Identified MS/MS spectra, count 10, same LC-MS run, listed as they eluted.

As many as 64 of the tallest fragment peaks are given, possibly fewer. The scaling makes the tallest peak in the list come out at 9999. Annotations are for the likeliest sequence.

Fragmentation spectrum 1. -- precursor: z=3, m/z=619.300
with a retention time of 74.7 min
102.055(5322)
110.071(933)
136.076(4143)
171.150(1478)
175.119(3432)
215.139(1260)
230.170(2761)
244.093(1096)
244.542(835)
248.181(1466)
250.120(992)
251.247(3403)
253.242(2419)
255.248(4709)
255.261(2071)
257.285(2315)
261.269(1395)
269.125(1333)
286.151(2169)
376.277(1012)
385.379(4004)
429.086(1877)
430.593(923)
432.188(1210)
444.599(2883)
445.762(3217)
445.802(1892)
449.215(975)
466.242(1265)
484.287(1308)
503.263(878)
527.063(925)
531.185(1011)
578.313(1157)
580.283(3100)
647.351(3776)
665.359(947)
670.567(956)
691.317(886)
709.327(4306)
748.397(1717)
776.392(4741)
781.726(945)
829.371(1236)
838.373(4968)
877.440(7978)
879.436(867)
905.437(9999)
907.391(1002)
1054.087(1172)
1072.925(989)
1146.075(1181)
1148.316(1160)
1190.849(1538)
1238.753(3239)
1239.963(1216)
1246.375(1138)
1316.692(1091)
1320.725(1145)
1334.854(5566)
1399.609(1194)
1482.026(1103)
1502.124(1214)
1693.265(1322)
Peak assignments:
* 175.119 = y1
* 466.242 = y3
* 580.283 = y4
* 709.327 = y5
* 838.373 = y6
* 829.371 = y12++
* 484.287 = b4
* 647.351 = b5
* 776.392 = b6
* 905.437 = b7
* 286.151 = y2-NH3
* 449.215 = y3-NH3
* 691.317 = y5-H2O
* 171.150 = a2
* 748.397 = a6
* 877.440 = a7
* 102.055 = imm E
* 136.076 = imm Y
Suggested sequence: VVREYEELEENYQR, probability 99%
Theoretical neutral mass: 1854.8748 Da
Observed mass: 1854.878 Da

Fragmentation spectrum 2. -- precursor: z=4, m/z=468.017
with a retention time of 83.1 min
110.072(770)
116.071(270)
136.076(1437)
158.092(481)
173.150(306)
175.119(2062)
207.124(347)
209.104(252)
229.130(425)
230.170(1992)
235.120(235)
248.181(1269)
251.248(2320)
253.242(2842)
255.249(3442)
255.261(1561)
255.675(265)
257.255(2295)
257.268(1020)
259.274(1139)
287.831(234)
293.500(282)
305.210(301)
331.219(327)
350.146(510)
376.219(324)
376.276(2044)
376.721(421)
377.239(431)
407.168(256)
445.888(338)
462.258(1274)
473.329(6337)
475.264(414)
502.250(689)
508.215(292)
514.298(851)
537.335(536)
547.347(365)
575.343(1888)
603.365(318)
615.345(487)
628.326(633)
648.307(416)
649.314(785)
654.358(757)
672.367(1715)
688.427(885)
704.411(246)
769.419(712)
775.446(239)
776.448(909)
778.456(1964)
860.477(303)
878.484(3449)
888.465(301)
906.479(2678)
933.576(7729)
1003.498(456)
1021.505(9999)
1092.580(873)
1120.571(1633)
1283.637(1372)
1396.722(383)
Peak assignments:
* 376.276 = y1
* 473.329 = y2
* 377.239 = b1
* 514.298 = b2
* 615.345 = b3
* 672.367 = b4
* 769.419 = b5
* 906.479 = b6
* 1021.505 = b7
* 1120.571 = b8
* 1283.637 = b9
* 1396.722 = b10
* 654.358 = b4-H2O
* 888.465 = b6-H2O
* 1003.498 = b7-H2O
* 502.250 = b7-H2O++
* 878.484 = a6
* 1092.580 = a8
* 207.124 = internal PH-CO
* 235.120 = internal PH
* 350.146 = internal PHD
* 407.168 = internal GPHD
* 110.072 = imm H
* 136.076 = imm Y
* 230.170 = intact tag
Suggested sequence: [TMT6plex]-FHTGPHDVYLPK[TMT6plex], probability 99%
Theoretical neutral mass: 1868.0350 Da
Observed mass: 1868.039 Da

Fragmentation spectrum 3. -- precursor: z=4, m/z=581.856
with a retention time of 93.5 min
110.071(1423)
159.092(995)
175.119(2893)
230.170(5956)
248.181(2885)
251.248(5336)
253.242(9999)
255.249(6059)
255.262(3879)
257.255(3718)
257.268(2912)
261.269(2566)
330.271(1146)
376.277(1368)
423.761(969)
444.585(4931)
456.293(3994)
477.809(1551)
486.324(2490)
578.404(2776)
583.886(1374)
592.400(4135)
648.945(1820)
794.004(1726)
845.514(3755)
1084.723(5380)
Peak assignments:
* 175.119 = y1
* 456.293 = y4
* 486.324 = b5++
* 1084.723 = b6
* 592.400 = b7++
* 648.945 = b8++
* 477.809 = b5-NH3++
* 583.886 = b7-NH3++
* 230.170 = intact tag
Suggested sequence: QGK[TMT6plex]AK[TMT6plex]LVILANNC[Carbamidomethyl]PALR, probability 90%
Theoretical neutral mass: 2323.3928 Da
Observed mass: 2323.395 Da

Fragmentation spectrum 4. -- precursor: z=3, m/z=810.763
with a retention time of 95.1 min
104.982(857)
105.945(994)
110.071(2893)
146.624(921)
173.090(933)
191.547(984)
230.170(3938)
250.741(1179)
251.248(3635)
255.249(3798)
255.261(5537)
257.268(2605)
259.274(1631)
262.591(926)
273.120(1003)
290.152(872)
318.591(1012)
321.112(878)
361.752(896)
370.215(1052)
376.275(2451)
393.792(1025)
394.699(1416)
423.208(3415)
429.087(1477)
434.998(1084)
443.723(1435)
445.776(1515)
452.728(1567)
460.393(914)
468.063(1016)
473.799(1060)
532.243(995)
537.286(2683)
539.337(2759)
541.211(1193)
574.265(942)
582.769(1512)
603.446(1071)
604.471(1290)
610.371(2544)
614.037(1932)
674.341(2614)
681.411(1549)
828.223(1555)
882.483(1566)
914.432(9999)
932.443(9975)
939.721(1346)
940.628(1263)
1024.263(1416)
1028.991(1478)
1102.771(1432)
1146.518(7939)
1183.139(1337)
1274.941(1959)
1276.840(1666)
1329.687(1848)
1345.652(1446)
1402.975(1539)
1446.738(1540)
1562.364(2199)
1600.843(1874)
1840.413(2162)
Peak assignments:
* 376.275 = y1
* 539.337 = y2
* 610.371 = y3
* 681.411 = y4
* 882.483 = y6
* 537.286 = b3
* 674.341 = b4
* 394.699 = b6++
* 423.208 = b7++
* 932.443 = b8
* 532.243 = b9++
* 582.769 = b10++
* 914.432 = b8-H2O
* 1146.518 = b10-H2O
* 273.120 = internal SNA
* 110.071 = imm H
* 230.170 = intact tag
Suggested sequence: [TMT6plex]-GSYHGGGSMTIGLTSNAAYK[TMT6plex], probability 90%
Theoretical neutral mass: 2429.2415 Da
Observed mass: 2429.267 Da

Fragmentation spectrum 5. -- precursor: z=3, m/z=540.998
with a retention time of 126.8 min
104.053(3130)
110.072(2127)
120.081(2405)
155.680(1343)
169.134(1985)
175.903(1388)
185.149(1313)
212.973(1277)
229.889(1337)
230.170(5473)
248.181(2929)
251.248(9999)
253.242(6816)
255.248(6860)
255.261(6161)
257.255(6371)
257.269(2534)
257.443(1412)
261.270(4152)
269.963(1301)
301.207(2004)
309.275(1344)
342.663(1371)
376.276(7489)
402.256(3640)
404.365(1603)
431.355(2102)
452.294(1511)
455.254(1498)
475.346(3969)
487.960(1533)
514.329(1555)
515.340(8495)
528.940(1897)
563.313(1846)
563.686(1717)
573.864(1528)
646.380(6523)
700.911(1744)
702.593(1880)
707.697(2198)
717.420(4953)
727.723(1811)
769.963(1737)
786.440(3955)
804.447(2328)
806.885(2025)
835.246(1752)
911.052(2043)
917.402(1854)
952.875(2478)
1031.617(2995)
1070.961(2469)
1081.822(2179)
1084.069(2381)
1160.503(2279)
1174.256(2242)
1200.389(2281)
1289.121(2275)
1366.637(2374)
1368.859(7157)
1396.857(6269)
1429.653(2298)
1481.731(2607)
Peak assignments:
* 376.276 = y1
* 475.346 = y2
* 301.207 = b1
* 402.256 = b2
* 515.340 = b3
* 646.380 = b4
* 717.420 = b5
* 804.447 = b6
* 786.440 = b6-H2O
* 104.053 = imm M
* 230.170 = intact tag
Suggested sequence: [TMT6plex]-ATIMASLGTAVK[TMT6plex], probability 99%
Theoretical neutral mass: 1619.9686 Da
Observed mass: 1619.972 Da

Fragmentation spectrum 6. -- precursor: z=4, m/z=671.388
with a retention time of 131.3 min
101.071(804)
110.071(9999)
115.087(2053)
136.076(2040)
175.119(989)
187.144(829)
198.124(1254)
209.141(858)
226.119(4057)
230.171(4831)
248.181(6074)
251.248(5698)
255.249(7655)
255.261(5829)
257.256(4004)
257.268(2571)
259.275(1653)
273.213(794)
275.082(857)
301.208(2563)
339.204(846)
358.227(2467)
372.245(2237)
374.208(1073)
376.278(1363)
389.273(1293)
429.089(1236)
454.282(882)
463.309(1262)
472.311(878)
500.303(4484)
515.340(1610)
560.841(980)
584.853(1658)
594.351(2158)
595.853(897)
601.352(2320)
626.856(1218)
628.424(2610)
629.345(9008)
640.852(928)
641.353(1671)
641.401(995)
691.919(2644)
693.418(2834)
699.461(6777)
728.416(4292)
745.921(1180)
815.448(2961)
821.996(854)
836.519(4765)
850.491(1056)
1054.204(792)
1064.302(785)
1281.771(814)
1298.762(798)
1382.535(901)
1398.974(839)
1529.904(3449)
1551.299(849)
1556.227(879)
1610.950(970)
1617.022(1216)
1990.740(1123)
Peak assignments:
* 376.278 = y1
* 463.309 = y2
* 594.351 = y3
* 693.418 = y4
* 301.208 = b1
* 515.340 = b3
* 628.424 = b4
* 699.461 = b5
* 836.519 = b6
* 454.282 = b7++
* 560.841 = b9++
* 640.852 = b10++
* 745.921 = b12++
* 273.213 = a1
* 374.208 = internal PLY
* 110.071 = imm H
* 136.076 = imm Y
* 230.171 = intact tag
* 641.353 = b10++ iso1
Suggested sequence: [TMT6plex]-AITIAHAVNC[Carbamidomethyl]PLYVVHVMSK[TMT6plex] selected as M+1, probability 90%
Theoretical neutral mass: 2680.4963 Da
Observed mass: 2681.523 Da (M+1 peak)

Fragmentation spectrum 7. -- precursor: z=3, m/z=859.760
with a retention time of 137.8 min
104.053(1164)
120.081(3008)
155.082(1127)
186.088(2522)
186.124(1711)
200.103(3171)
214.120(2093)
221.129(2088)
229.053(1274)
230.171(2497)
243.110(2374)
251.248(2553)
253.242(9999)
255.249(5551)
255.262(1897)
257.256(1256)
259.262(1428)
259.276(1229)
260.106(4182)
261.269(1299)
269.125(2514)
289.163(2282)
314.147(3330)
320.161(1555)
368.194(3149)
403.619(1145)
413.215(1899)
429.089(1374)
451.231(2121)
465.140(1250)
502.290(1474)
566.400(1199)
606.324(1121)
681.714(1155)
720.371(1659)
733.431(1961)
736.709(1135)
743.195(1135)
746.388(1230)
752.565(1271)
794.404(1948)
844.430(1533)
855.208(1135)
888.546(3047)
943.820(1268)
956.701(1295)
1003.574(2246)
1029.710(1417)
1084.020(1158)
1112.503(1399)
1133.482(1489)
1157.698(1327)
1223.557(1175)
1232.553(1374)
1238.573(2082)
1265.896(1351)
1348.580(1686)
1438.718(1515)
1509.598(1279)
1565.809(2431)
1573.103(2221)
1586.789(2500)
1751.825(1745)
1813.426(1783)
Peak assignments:
* 289.163 = y2
* 888.546 = y5
* 1003.574 = y6
* 502.290 = y6++
* 720.371 = y10++
* 844.430 = y12++
* 200.103 = b3
* 314.147 = b4
* 413.215 = b5
* 243.110 = internal GAN
* 320.161 = internal AFT
* 104.053 = imm M
* 120.081 = imm F
* 230.171 = intact tag
Suggested sequence: AGANVMQAFTFYASDDK[TMT6plex]LENR, probability 90%
Theoretical neutral mass: 2576.2532 Da
Observed mass: 2576.258 Da

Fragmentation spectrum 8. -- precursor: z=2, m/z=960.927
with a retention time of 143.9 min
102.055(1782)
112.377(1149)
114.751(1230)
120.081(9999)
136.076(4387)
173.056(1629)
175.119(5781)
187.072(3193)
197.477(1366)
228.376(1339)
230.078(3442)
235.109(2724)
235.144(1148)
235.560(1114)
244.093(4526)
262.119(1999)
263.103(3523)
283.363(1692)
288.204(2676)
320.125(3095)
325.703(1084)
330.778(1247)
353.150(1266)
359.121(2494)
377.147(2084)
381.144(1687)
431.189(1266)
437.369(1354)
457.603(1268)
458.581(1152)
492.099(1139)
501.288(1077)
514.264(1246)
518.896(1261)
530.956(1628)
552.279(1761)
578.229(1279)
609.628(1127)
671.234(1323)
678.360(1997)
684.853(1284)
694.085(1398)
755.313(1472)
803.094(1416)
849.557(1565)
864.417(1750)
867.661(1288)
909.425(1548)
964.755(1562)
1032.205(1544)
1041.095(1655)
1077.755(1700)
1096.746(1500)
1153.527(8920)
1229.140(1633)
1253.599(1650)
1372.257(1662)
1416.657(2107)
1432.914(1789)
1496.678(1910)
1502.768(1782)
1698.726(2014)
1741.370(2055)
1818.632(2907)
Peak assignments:
* 175.119 = y1
* 288.204 = y2
* 678.360 = y5
* 864.417 = y7
* 1153.527 = y10
* 263.103 = b2
* 320.125 = b3
* 377.147 = b4
* 514.264 = y4-NH3
* 235.109 = a2
* 230.078 = internal DGG
* 244.093 = internal GGE
* 359.121 = internal DGGE
* 102.055 = imm E
* 120.081 = imm F
* 136.076 = imm Y
Suggested sequence: FDGGEYVSMAGEFNELR, probability 99%
Theoretical neutral mass: 1919.8360 Da
Observed mass: 1919.839 Da

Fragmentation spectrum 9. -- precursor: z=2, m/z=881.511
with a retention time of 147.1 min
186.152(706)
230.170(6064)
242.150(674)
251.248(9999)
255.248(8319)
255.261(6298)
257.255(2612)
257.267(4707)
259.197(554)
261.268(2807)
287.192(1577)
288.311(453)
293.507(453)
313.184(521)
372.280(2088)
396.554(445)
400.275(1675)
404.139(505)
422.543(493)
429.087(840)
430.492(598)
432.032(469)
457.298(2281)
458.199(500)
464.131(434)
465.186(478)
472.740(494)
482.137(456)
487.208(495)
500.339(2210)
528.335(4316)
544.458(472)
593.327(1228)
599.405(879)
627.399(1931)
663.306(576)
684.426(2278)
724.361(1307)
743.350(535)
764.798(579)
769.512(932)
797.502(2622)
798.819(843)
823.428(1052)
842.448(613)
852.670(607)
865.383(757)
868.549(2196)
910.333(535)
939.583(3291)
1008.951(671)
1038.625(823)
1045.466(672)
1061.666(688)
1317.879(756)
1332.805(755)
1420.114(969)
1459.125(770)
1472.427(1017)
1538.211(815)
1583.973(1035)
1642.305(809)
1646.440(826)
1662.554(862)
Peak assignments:
* 593.327 = y3
* 724.361 = y4
* 823.428 = y5
* 287.192 = b1
* 400.275 = b2
* 457.298 = b3
* 528.335 = b4
* 627.399 = b5
* 684.426 = b6
* 797.502 = b7
* 868.549 = b8
* 939.583 = b9
* 259.197 = a1
* 372.280 = a2
* 500.339 = a4
* 599.405 = a5
* 769.512 = a7
* 242.150 = internal LGA
* 230.170 = intact tag
Suggested sequence: [TMT6plex]-GLGAVGLAAVMGC[Carbamidomethyl]K[TMT6plex], probability 99%
Theoretical neutral mass: 1761.0047 Da
Observed mass: 1761.007 Da

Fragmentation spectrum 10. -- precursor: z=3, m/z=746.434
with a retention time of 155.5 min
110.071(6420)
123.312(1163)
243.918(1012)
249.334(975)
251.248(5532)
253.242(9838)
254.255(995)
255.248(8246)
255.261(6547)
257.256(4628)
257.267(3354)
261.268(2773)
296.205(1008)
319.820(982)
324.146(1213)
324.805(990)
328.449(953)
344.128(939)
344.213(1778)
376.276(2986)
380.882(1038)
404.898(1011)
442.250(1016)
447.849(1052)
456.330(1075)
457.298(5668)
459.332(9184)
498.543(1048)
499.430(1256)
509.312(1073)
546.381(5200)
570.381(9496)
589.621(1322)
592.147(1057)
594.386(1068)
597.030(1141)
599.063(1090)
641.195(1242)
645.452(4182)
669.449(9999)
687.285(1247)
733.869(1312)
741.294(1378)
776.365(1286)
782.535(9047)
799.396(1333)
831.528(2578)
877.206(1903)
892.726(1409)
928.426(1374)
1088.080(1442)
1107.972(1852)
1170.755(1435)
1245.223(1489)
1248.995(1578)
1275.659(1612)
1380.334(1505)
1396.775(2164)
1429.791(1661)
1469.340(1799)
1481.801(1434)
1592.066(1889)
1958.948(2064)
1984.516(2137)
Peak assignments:
* 376.276 = y1
* 546.381 = y3
* 645.452 = y4
* 831.528 = y5
* 344.213 = b1
* 457.298 = b2
* 570.381 = b3
* 669.449 = b4
* 782.535 = b5
* 344.128 = internal PMD
* 110.071 = imm H
Suggested sequence: [TMT6plex]-NLLVIPMDGSHWVGIK[TMT6plex], probability 99%
Theoretical neutral mass: 2236.2808 Da
Observed mass: 2236.280 Da

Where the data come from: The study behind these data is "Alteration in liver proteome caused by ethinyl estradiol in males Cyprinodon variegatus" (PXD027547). The sample was obtained from Cyprinodon variegatus. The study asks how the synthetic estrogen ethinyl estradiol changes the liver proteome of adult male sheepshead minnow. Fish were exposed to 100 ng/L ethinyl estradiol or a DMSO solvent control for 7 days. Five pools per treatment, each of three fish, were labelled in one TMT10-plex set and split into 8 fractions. Conditions of this sample: run type: fraction series; material: liver; sex: male; TMT mix: 5 ethinyl estradiol 100 ng/L pools and 5 solvent control (DMSO) pools; time: 7 days exposure. Enzymatic digestion was performed using trypsin. The peptides were measured on LTQ Orbitrap Elite.